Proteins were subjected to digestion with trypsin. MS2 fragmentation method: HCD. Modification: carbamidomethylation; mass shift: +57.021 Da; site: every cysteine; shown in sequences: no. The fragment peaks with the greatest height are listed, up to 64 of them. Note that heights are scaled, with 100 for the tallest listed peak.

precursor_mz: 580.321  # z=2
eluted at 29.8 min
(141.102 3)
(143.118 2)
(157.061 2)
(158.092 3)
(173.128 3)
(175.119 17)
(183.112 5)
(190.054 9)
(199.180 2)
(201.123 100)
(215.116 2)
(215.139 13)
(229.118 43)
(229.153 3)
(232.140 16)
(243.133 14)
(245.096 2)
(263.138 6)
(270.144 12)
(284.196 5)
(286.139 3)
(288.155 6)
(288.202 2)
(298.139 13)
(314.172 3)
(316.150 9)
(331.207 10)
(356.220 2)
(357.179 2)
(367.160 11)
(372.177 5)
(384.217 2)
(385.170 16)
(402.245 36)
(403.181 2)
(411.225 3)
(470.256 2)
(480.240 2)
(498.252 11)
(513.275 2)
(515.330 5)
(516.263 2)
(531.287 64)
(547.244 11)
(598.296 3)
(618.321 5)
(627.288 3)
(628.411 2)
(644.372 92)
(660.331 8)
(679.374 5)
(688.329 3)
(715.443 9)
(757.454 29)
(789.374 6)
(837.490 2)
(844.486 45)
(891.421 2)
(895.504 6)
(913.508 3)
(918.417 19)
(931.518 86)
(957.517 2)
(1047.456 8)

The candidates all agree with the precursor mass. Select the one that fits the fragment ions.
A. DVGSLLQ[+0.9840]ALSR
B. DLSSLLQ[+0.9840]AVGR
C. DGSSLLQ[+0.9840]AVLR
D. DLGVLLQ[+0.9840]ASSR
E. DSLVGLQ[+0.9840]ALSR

DLSSLLQ[+0.9840]AVGR, listed as B.

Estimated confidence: near certain
Identified fragments:
175.119	y1
232.140	y2
331.207	y3
402.245	y4
531.287	y5
644.372	y6
757.454	y7
844.486	y8
931.518	y9
229.118	b2
316.150	b3
403.181	b4
516.263	b5
158.092	y1-17
215.116	y2-17
314.172	y6-17^2
913.508	y9-18
298.139	b3-18
385.170	b4-18
498.252	b5-18
201.123	a2
288.155	a3
215.139	int. LQ[+0.9840]-28
243.133	int. LQ[+0.9840]
356.220	int. LLQ[+0.9840]
357.179	int. Q[+0.9840]AVG